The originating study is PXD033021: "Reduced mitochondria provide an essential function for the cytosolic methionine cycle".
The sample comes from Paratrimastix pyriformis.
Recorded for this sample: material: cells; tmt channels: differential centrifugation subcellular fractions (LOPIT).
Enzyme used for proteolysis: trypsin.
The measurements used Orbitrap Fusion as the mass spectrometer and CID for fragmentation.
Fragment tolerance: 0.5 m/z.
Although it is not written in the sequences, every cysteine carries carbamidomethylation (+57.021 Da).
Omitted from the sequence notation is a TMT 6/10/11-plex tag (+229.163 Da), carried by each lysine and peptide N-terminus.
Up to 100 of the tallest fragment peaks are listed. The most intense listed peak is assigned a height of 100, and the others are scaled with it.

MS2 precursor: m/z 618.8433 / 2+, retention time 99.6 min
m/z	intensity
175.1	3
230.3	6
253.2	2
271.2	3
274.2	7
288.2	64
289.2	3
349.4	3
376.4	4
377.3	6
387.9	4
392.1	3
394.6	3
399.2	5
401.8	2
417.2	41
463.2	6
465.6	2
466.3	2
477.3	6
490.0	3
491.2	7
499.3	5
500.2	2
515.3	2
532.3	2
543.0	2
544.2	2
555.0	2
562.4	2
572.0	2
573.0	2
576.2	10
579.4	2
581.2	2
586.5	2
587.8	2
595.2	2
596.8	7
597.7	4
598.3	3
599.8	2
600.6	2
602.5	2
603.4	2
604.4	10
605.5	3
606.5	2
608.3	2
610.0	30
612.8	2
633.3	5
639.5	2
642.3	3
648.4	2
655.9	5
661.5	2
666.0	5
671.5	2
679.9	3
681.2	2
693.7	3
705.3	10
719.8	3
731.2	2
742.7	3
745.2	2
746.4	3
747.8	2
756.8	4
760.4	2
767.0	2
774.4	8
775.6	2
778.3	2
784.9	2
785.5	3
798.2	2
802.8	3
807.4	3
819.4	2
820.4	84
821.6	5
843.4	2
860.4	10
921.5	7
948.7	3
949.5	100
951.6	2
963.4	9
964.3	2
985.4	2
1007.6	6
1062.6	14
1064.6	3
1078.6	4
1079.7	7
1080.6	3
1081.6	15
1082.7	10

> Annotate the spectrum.
175.1 (y1), 288.2 (y2), 417.2 (y3), 633.3 (y5), 746.4 (y6), 860.4 (y7), 377.3 (b1), 491.2 (b2), 604.4 (b3), 705.3 (b4), 820.4 (b5), 949.5 (b6), 1062.6 (b7), 271.2 (y2-NH3), 399.2 (y3-H2O), 515.3 (y4-NH3), 843.4 (y7-NH3), 463.2 (a2), 576.2 (a3), 921.5 (a6), 610.0 (parent-H2O(2+)), 605.5 (b3 M+1), 821.6 (b5 M+1)

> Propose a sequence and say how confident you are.
FNITDEIR
P(correct): 0.99
Alternative assignments: nothing close

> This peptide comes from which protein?
Cathepsin L2 (PAPYR_2255, A0ABQ8URS4), residues 76 to 83.

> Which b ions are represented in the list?
b1, b2, b3, b4, b5, b6 and b7.

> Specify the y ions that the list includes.
y1, y2, y3, y5, y6 and y7.

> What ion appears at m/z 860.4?
The peak at m/z 860.4 comes from y7, that is, the last 7 residues (NITDEIR), charge 1+.